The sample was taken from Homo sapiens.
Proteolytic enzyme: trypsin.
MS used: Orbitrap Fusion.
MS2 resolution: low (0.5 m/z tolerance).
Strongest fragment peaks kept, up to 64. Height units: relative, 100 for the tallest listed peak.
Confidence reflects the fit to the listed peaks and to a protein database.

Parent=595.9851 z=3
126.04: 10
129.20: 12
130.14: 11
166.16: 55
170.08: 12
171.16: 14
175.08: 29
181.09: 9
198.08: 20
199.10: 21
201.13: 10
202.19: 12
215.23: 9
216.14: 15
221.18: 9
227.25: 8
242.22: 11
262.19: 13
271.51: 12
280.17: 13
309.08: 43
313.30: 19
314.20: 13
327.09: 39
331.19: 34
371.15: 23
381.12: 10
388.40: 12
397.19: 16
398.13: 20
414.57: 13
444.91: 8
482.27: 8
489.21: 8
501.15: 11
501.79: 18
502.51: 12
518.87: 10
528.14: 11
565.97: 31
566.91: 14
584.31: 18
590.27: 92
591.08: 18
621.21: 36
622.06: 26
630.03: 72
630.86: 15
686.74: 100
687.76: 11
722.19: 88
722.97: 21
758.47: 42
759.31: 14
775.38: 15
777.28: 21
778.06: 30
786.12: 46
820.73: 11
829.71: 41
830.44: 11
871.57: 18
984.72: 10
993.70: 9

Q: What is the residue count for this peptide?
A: A total of 15 residues.

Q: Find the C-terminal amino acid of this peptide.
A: Arginine, written R.

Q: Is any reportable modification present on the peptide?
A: No, there is none to report.

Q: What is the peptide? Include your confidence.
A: QSQALQELISELDRR
Confidence in the match: confident, 99%

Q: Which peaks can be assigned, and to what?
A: 686.74 [y11²⁺]; 590.27 [p-H2O³⁺]; 722.19 [y12²⁺]; 630.03 [y10²⁺]; 166.16 [y2²⁺]; 786.12 [y13²⁺]; 829.71 [y14²⁺]; 327.09 [b3-NH3]; 331.19 [y2]; 565.97 [y9²⁺]; 175.08 [y1]; 199.10 [b2-NH3]; 398.13 [b4-NH3]; 198.08 [b2-H2O]; 313.30 [y2-H2O]; 501.79 [y8²⁺]; 397.19 [b4-H2O]; 216.14 [b2]; 775.38 [y6]; 280.17 [y4²⁺]; 388.40 [y6²⁺]; 528.14 [b5]; 444.91 [y7²⁺]

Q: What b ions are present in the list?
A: b2 and b5.

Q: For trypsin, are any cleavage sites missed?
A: 1 missed, following R14.